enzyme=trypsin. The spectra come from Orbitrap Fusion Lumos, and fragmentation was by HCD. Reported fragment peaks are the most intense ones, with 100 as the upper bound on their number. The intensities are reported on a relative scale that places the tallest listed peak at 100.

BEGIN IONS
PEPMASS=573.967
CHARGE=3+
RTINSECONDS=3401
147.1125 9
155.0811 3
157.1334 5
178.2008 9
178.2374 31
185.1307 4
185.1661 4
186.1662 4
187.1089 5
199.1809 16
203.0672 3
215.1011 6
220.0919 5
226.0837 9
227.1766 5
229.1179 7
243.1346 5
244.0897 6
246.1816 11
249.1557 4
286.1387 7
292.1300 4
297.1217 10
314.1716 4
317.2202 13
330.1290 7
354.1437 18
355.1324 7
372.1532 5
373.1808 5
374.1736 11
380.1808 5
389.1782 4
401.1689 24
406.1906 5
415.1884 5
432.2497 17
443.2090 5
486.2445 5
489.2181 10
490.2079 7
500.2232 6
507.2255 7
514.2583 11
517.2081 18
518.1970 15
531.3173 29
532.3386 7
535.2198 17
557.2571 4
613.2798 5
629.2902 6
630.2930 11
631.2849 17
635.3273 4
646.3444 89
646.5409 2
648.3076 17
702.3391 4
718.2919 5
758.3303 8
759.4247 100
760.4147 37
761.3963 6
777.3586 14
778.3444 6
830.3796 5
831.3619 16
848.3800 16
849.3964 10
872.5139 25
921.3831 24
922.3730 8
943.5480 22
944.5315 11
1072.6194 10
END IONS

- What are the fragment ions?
  147.1125 y1, 246.1816 y2, 317.2202 y3, 432.2497 y4, 531.3173 y5, 646.3444 y6, 759.4247 y7, 872.5139 y8, 943.5480 y9, 244.0897 b2, 372.1532 b4, 535.2198 b5, 648.3076 b6, 777.3586 b7, 848.3800 b8, 226.0837 b2-H2O, 297.1217 b3-H2O, 354.1437 b4-H2O, 355.1324 b4-NH3, 517.2081 b5-H2O, 518.1970 b5-NH3, 630.2930 b6-H2O, 631.2849 b6-NH3, 830.3796 b8-H2O, 831.3619 b8-NH3, 507.2255 a5, 157.1334 int(AL-CO), 185.1307 int(AL), 199.1809 int(LL-CO), 227.1766 int(LL), 229.1179 int(LD), 243.1346 int(IE), 286.1387 int(VDA), 292.1300 int(AGY), 314.1716 int(IEA), 330.1290 int(DVD), 401.1689 int(DVDA)

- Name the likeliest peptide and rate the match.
  ENAGYIEALLDVDAVK 99%